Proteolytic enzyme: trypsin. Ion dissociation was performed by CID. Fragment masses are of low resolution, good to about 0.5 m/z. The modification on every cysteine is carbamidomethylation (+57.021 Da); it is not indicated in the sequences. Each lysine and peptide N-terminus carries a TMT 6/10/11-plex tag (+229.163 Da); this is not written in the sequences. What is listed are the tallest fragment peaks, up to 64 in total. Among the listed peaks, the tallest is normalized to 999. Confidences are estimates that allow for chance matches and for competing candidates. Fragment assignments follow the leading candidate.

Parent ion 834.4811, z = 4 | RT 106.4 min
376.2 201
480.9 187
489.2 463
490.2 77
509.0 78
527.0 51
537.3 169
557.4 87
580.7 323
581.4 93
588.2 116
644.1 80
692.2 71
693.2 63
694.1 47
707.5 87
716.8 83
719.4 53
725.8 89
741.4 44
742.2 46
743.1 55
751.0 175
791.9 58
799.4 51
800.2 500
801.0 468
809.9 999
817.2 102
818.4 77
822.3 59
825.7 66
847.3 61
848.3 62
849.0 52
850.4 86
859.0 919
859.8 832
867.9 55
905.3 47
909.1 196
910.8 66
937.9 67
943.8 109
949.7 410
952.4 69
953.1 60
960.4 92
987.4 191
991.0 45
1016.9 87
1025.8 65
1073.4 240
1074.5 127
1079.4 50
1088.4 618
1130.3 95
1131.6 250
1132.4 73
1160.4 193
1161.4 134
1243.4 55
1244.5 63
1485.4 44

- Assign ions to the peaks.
  809.9 y13++
859.0 b14++
1088.4 y8+
800.2 b13-H2O++
489.2 y2+
580.7 b8++
1131.6 y20++
1073.4 b7+ or b18++
376.2 y1+
909.1 y15++
1160.4 b8+
480.9 b6++
537.3 b7++
1161.4 b8+ 13C
588.2 y3+
943.8 y16-NH3++ or y16-H2O++
817.2 y5+
960.4 b6+
725.8 y11++
1016.9 b17++
490.2 y2+ 13C
952.4 y16++
1244.5 y22++
847.3 b5+
719.4 b4+
799.4 y5-H2O+

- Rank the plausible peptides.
  1. TFQLQLLSPSSSVVPAFNTGTITQVIK [0.99]